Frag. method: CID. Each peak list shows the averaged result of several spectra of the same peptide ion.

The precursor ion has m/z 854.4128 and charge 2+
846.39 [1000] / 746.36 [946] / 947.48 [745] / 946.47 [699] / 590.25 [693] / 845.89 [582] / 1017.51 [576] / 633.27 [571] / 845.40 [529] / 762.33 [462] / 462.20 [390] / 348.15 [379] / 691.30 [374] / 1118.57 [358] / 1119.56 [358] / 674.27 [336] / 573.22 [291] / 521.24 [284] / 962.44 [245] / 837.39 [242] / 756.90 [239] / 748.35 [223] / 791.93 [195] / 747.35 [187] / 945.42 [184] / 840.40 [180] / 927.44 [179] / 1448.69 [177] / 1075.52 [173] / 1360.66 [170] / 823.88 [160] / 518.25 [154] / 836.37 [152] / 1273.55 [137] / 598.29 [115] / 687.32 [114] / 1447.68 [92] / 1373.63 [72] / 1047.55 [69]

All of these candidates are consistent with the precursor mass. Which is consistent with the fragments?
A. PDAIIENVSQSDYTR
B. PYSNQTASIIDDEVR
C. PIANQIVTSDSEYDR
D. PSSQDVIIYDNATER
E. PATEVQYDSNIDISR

Option B, PYSNQTASIIDDEVR. The b and y ions that match come to 1 for A, 15 for B, 0 for C, 1 for D and 0 for E.

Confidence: very high, 99%
Assignments:
b3 348.15
b4 462.20
y4 518.25
b5-17 573.22
b5 590.25
y5 633.27
b6-17 674.27
b6 691.30
y6 746.36
y6 iso1 747.35
b7 762.33
precursor-18(2+) 845.40
precursor-17(2+) 845.89
precursor-17(2+) iso1 846.39
b9-17 945.42
y8 946.47
y8 iso1 947.48
b9 962.44
y9 1017.51
b10 1075.52
y10 1118.57
y10 iso1 1119.56
y12 1360.66
y13 1447.68